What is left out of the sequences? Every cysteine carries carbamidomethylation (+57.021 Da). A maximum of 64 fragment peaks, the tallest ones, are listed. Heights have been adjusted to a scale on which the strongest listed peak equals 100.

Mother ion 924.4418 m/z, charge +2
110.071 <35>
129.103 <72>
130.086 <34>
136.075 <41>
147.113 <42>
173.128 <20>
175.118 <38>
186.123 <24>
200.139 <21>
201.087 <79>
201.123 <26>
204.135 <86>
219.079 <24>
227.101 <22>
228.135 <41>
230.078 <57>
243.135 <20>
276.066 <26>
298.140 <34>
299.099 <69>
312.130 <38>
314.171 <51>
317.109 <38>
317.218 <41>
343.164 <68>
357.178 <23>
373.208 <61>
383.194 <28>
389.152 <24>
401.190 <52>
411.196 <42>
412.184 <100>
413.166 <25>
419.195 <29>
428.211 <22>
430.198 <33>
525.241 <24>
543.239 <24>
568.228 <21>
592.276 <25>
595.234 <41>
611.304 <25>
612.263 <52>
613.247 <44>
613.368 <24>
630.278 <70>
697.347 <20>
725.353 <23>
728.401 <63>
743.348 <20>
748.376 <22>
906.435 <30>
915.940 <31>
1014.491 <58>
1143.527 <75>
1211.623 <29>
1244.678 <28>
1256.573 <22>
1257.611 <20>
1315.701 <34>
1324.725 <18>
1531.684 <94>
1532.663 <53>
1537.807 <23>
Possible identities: {"TRLELDGNDELCDIGK": 0.99}
Modified residues: only the fixed ones; Calculated monoisotopic mass: 1846.8731 Da; Precursor mass error: -2.2 ppm; Cleavages seen: 8 of 15; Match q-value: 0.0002; Source protein: Methyl-accepting chemotaxis protein HlyB (hlyB, P15492); Measured neutral mass: 1846.869 Da; Residues the ladder does not order: T1-L5, G7-D9, C12-D13
Assigned peaks:
- 1531.684: b13
- 204.135: y2
- 1143.527: b10
- 129.103: y1-18
- 728.401: b6
- 1014.491: b9
- 147.113: y1
- 317.218: y3
- 130.086: y1-17
- 915.940: prec-17^2
- 592.276: y5
- 186.123: y2-18
- 389.152: int. LCD
- 613.368: b5

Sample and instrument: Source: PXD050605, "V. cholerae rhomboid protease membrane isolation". organism=Vibrio cholerae O1 biovar El Tor str. N16961. Sample conditions: strain: N16961; material: membrane fraction; fraction: gel band 10. The peptides come from proteins digested with trypsin. What were the spectra measured on? Orbitrap Fusion Lumos.